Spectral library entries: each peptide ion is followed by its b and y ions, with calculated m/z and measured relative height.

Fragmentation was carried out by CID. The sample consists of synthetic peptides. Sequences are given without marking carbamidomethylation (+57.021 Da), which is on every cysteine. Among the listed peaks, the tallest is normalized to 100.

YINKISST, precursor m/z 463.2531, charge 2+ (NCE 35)
207.098 / 4 (y2)
277.155 / 30 (b2)
294.130 / 2 (y3)
360.208 / 1 (b6^2)
381.721 / 2 (y7^2)
391.198 / 4 (b3)
403.724 / 13 (b7^2)
407.214 / 4 (y4)
519.293 / 5 (b4)
535.309 / 5 (y5)
632.377 / 9 (b5)
649.352 / 100 (y6)
719.409 / 9 (b6)
762.436 / 2 (y7)
806.441 / 8 (b7)

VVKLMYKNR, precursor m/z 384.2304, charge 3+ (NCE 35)
175.119 / 2 (y1)
199.144 / 10 (b2)
286.185 / 1 (b5^2)
289.162 / 4 (y2)
290.664 / 3 (y4^2)
356.184 / 3 (y5^2)
367.717 / 2 (b6^2)
412.726 / 13 (y6^2)
417.257 / 4 (y3)
476.773 / 100 (y7^2)
526.308 / 46 (y8^2)
571.364 / 4 (b5)
580.320 / 4 (y4)
711.361 / 4 (y5)
824.445 / 4 (y6)

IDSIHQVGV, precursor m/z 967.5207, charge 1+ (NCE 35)
402.235 / 1 (y4)
539.294 / 13 (y5)
566.293 / 14 (b5)
652.378 / 2 (y6)
694.352 / 44 (b6)
739.410 / 11 (y7)
793.420 / 100 (b7)
850.442 / 22 (b8)

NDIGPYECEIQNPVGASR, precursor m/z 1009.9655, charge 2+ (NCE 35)
333.188 / 3 (y3)
343.161 / 4 (b3)
390.210 / 25 (y4)
400.183 / 1 (b4)
489.278 / 3 (y5)
586.331 / 91 (y6)
615.798 / 1 (y11^2)
660.299 / 3 (b6)
680.320 / 2 (y12^2)
700.374 / 64 (y7)
789.341 / 8 (b7)
810.378 / 49 (y14^2)
828.432 / 47 (y8)
838.888 / 100 (y15^2)
895.431 / 59 (y16^2)
941.516 / 22 (y9)
949.372 / 6 (b8)
952.944 / 9 (y17^2)
1070.559 / 11 (y10)
1078.415 / 7 (b9)
1191.499 / 15 (b10)
1230.590 / 35 (y11)
1319.557 / 21 (b11)
1359.632 / 18 (y12)
1433.600 / 37 (b12)
1522.695 / 1 (y13)
1530.653 / 1 (b13)
1619.748 / 9 (y14)
1629.721 / 14 (b14)
1676.770 / 23 (y15)
1686.743 / 4 (b15)
1757.780 / 11 (b16)
1844.812 / 4 (b17)

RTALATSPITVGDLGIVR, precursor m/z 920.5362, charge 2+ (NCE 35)
442.277 / 2 (b4)
444.293 / 2 (y4)
513.314 / 2 (b5)
556.327 / 1 (b11^2)
557.377 / 84 (y5)
570.343 / 1 (y11^2)
614.362 / 2 (b6)
642.351 / 1 (b13^2)
672.404 / 1 (y6)
701.394 / 6 (b7)
727.404 / 1 (b15^2)
729.425 / 3 (y7)
783.946 / 1 (b16^2)
798.447 / 1 (b8)
828.494 / 2 (y8)
842.486 / 1 (y17^2)
911.531 / 17 (b9)
929.541 / 3 (y9)
1012.579 / 3 (b10)
1111.647 / 4 (b11)
1139.678 / 10 (y11)
1168.668 / 2 (b12)
1226.710 / 5 (y12)
1283.695 / 100 (b13)
1327.758 / 4 (y13)
1396.779 / 2 (b14)
1398.795 / 3 (y14)
1453.801 / 3 (b15)
1511.879 / 1 (y15)
1566.885 / 2 (b16)
1582.916 / 2 (y16)
1665.953 / 7 (b17)
1683.964 / 4 (y17)

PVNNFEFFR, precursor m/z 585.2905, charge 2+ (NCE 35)
175.119 / 2 (y1)
197.128 / 11 (b2)
311.171 / 7 (b3)
322.187 / 8 (y2)
425.214 / 5 (b4)
469.256 / 22 (y3)
536.764 / 2 (y8^2)
572.283 / 6 (b5)
598.298 / 26 (y4)
701.325 / 5 (b6)
745.367 / 20 (y5)
848.394 / 1 (b7)
859.410 / 19 (y6)
973.453 / 100 (y7)
995.462 / 2 (b8)
1072.521 / 10 (y8)

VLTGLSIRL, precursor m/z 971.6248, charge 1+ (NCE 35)
288.203 / 2 (y2)
314.207 / 2 (b3)
371.229 / 8 (b4)
401.287 / 6 (y3)
484.313 / 9 (b5)
488.319 / 6 (y4)
571.345 / 8 (b6)
601.403 / 4 (y5)
658.425 / 12 (y6)
684.429 / 6 (b7)
759.472 / 10 (y7)
840.530 / 100 (b8)
872.556 / 2 (y8)

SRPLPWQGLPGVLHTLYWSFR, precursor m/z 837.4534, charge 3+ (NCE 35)
244.140 / 4 (b2)
276.169 / 2 (b5^2)
298.153 / 2 (y4^2)
322.187 / 5 (y2)
341.193 / 4 (b3)
369.208 / 6 (b6^2)
379.685 / 4 (y5^2)
409.219 / 12 (y3)
433.238 / 5 (b7^2)
436.227 / 5 (y6^2)
454.277 / 10 (b4)
461.748 / 10 (b8^2)
486.751 / 4 (y7^2)
518.290 / 16 (b9^2)
551.330 / 6 (b5)
555.280 / 22 (y8^2)
566.817 / 4 (b10^2)
595.299 / 27 (y4)
611.822 / 14 (y9^2)
644.862 / 16 (b12^2)
661.356 / 11 (y10^2)
689.867 / 7 (y11^2)
701.404 / 35 (b13^2)
737.409 / 27 (b6)
738.393 / 100 (y12^2)
758.362 / 47 (y5)
769.933 / 61 (b14^2)
794.935 / 20 (y13^2)
820.457 / 55 (b15^2)
823.446 / 19 (y14^2)
865.468 / 12 (b7)
871.446 / 54 (y6)
876.999 / 14 (b16^2)
887.475 / 7 (y15^2)
922.489 / 31 (b8)
958.531 / 28 (b17^2)
972.494 / 69 (y7)
980.515 / 11 (y16^2)
1029.041 / 14 (y17^2)
1035.573 / 92 (b9)
1051.570 / 18 (b18^2)
1085.583 / 8 (y18^2)
1095.086 / 7 (b19^2)
1109.553 / 59 (y8)
1132.626 / 11 (b10)
1134.110 / 25 (y19^2)
1168.621 / 14 (b20^2)
1189.648 / 10 (b11)
1212.160 / 8 (y20^2)
1222.637 / 29 (y9)
1288.716 / 22 (b12)
1321.705 / 5 (y10)
1378.727 / 7 (y11)
1401.800 / 37 (b13)
1475.779 / 35 (y12)
1645.885 / 2 (y14)

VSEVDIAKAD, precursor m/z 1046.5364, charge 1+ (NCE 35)
316.150 / 1 (b3)
333.177 / 4 (y3)
404.214 / 8 (y4)
415.219 / 1 (b4)
517.298 / 9 (y5)
530.246 / 5 (b5)
632.325 / 6 (y6)
643.330 / 13 (b6)
714.367 / 29 (b7)
731.393 / 6 (y7)
842.462 / 13 (b8)
860.436 / 3 (y8)
913.499 / 100 (b9)
947.468 / 1 (y9)

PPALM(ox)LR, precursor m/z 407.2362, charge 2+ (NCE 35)
175.119 / 2 (y1)
195.113 / 2 (b2)
288.203 / 1 (y2)
310.183 / 1 (y5^2)
358.710 / 100 (y6^2)
379.234 / 1 (b4)
435.238 / 2 (y3)
526.269 / 1 (b5)
548.323 / 6 (y4)
619.360 / 13 (y5)
639.353 / 2 (b6)
716.412 / 33 (y6)

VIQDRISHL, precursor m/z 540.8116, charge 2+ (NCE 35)
213.160 / 7 (b2)
269.161 / 22 (y2)
313.193 / 3 (y5^2)
341.218 / 7 (b3)
356.193 / 18 (y3)
406.735 / 3 (b7^2)
434.735 / 79 (y7^2)
456.245 / 21 (b4)
469.277 / 10 (y4)
475.264 / 100 (b8^2)
491.277 / 66 (y8^2)
612.346 / 12 (b5)
625.378 / 34 (y5)
725.430 / 30 (b6)
740.405 / 27 (y6)
812.462 / 55 (b7)
868.464 / 64 (y7)
949.521 / 9 (b8)
981.548 / 1 (y8)

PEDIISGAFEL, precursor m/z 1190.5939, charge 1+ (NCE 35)
342.130 / 10 (b3)
408.213 / 2 (y3)
455.214 / 14 (b4)
568.298 / 24 (b5)
623.304 / 16 (y6)
655.330 / 10 (b6)
712.351 / 4 (b7)
736.388 / 15 (y7)
783.388 / 39 (b8)
849.472 / 4 (y8)
930.457 / 68 (b9)
964.499 / 3 (y9)
1059.499 / 100 (b10)

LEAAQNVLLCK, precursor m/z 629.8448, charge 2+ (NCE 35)
243.134 / 32 (b2)
307.143 / 32 (y2)
314.171 / 17 (b3)
385.208 / 11 (b4)
420.228 / 46 (y3)
437.744 / 6 (y7^2)
473.263 / 2 (y8^2)
508.781 / 27 (y9^2)
513.267 / 10 (b5)
533.312 / 51 (y4)
573.303 / 8 (y10^2)
726.378 / 16 (b7)
746.423 / 43 (y6)
839.462 / 19 (b8)
874.482 / 44 (y7)
945.519 / 36 (y8)
952.546 / 19 (b9)
1016.556 / 100 (y9)
1112.577 / 13 (b10)
1145.598 / 2 (y10)

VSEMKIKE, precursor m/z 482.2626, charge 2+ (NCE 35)
148.060 / 7 (y1)
187.108 / 23 (b2)
276.155 / 10 (y2)
316.150 / 7 (b3)
389.239 / 37 (y3)
408.736 / 10 (b7^2)
432.728 / 100 (y7^2)
447.191 / 7 (b4)
517.334 / 10 (y4)
575.286 / 7 (b5)
648.375 / 40 (y5)
688.370 / 23 (b6)
777.417 / 47 (y6)
816.465 / 17 (b7)
864.450 / 23 (y7)